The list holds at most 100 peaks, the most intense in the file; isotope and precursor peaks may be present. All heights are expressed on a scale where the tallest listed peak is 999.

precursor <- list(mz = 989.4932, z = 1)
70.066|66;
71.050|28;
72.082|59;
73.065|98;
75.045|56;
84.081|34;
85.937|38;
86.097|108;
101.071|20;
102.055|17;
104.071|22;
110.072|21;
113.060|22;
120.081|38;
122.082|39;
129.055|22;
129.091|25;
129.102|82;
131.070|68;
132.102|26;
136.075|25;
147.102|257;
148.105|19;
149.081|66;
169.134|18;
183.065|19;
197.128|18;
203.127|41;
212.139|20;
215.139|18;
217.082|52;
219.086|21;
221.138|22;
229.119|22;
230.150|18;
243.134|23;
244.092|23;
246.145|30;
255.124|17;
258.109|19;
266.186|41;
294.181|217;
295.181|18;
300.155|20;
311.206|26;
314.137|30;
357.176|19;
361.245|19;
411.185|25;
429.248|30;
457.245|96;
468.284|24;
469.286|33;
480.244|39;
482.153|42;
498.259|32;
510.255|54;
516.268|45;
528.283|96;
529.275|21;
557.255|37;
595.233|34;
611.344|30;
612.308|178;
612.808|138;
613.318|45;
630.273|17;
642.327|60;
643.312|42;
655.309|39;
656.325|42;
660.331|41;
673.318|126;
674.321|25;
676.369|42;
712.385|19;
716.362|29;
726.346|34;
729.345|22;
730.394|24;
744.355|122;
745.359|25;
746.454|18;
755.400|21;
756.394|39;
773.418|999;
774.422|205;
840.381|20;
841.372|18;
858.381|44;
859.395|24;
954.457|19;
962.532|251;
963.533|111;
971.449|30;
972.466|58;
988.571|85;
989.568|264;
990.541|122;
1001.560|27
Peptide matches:
1. SEPPVYANL (99%)
Modified residues: none | Chemical formula: C45H68N10O15 | Theoretical neutral mass: 988.4866 Da | Precursor mass error: -0.6 ppm | Intensity explained: 46% | Bond coverage: 7 of 8 | From protein: Transcription factor Jun (JUN, P05412) | Precursor neutral mass: 988.486 Da
Annotation: 70.066 -> Imm-P; 72.082 -> Imm-V; 86.097 -> Imm-L/I; 102.055 -> Imm-E; 132.102 -> y1; 136.075 -> Imm-Y; 217.082 -> b2; 246.145 -> y2; 294.181 -> internal PPV; 295.181 -> internal PPV isotope; 314.137 -> b3; 411.185 -> b4; 457.245 -> internal PPVY; 480.244 -> y4; 510.255 -> b5; 528.283 -> internal PPVYA; 642.327 -> internal PPVYAN; 655.309 -> b6-H2O; 673.318 -> b6; 674.321 -> b6 isotope; 676.369 -> y6; 716.362 -> a7; 726.346 -> b7-H2O; 744.355 -> b7; 745.359 -> b7 isotope; 756.394 -> y7-NH3; 773.418 -> y7; 774.422 -> y7 isotope; 840.381 -> b8-H2O; 841.372 -> b8-NH3; 972.466 -> precursor-NH3

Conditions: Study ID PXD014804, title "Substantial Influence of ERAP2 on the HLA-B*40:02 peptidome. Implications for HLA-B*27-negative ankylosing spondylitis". Sample organism: Homo sapiens. Sample conditions: strain: HMy2.C1R transfected with HLA-B*40:02; material: B lymphoblastoid cells; extract: HLA class I-bound peptides (W6/32 immunoaffinity, acid elution). There was no protease digestion in this experiment. Instrument: Q Exactive; fragmentation: HCD.